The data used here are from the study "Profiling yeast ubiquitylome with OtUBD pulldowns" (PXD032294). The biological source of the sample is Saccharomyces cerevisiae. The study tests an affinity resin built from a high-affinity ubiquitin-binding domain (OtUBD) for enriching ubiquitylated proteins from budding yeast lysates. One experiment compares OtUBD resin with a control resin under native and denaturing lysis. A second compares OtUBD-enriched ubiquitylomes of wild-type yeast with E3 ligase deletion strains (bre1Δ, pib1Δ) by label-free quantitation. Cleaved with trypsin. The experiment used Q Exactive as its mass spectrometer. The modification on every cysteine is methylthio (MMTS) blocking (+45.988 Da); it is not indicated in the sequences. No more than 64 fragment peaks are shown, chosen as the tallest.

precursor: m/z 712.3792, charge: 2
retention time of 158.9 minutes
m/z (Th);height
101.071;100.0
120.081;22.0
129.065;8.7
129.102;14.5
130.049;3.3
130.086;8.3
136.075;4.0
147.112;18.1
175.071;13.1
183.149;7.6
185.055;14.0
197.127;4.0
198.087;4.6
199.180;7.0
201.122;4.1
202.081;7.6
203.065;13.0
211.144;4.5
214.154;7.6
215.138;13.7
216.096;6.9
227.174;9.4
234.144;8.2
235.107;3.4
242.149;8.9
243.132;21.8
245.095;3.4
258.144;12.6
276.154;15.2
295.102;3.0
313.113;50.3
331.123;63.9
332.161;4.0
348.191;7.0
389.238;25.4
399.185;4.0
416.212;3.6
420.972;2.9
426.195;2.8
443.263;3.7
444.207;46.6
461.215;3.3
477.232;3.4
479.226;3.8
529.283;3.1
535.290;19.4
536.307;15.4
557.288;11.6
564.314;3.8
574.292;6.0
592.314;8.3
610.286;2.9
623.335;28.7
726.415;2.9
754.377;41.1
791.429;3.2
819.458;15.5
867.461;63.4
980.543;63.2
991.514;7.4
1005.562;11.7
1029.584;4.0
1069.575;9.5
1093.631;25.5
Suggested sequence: DSQIILMSFLEK (prob. 99%)
Modifications: none | Monoisotopic mass: 1422.7429 Da | Mass error: +0.7 ppm | Share of listed intensity explained: 82% | Residues the ladder does not order: D1-S2
Explained peaks: y1 +K = 147.112 | y2 +E = 276.154 | y3 +L = 389.238 | y4 +F = 536.307 | y5 +S = 623.335 | y6 +M = 754.377 | y7 +L = 867.461 | y8 +I = 980.543 | y9 +I = 1093.631 | b2 +DS = 203.065 | b3 +Q = 331.123 | b4 +I = 444.207 | b5 +I = 557.288 | y1-H2O = 129.102 | y1-NH3 = 130.086 | y2-H2O = 258.144 | b2-H2O = 185.055 | b3-H2O = 313.113 | b4-H2O = 426.195 | a2 = 175.071 | a4 = 416.212 | internal-SQ-H2O = 198.087 | internal-II-CO = 199.180 | internal-QI-CO = 214.154 | internal-LE-CO = 215.138 | internal-SQ = 216.096 | internal-II = 227.174 | internal-SF = 235.107 | internal-QI = 242.149 | internal-LE = 243.132 | internal-LMS = 332.161 | internal-SFL = 348.191 | internal-SFLE = 477.232 | internal-LMSF = 479.226 | Imm-Q = 101.071 | Imm-F = 120.081